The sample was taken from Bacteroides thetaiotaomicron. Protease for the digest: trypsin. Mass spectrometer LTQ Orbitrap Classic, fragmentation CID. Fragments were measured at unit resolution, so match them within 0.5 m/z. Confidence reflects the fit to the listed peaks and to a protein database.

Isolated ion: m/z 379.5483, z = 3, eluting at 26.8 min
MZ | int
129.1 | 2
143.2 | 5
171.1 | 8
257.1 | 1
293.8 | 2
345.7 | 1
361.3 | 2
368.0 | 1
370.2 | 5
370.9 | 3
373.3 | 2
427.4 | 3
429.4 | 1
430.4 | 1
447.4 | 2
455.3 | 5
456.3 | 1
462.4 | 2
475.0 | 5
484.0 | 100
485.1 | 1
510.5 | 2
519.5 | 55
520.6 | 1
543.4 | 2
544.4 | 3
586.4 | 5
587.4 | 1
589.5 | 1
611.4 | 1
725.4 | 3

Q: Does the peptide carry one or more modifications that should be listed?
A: None to report.

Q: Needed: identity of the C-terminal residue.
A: K (lysine).

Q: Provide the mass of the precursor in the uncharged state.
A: Result 1135.623 Da; calc: (m/z − 1.00728) × 3.

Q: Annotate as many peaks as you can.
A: 447.4 -> y4 | 725.4 -> y6 | 427.4 -> y7++ | 484.0 -> y8++ | 519.5 -> y9++ | 171.1 -> b2 | 544.4 -> y5-H2O | 475.0 -> y8-H2O++ | 510.5 -> y9-H2O++ | 143.2 -> a2

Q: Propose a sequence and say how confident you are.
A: VALKYDSVNK (confidence 99%)

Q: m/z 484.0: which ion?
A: m/z 484.0 is assigned as y8++, that is, the last 8 residues (LKYDSVNK), charge 2+.

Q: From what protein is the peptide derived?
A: Small ribosomal subunit protein uS8 (rpsH, Q8A490), residues 60 to 69.

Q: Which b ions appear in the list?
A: b2.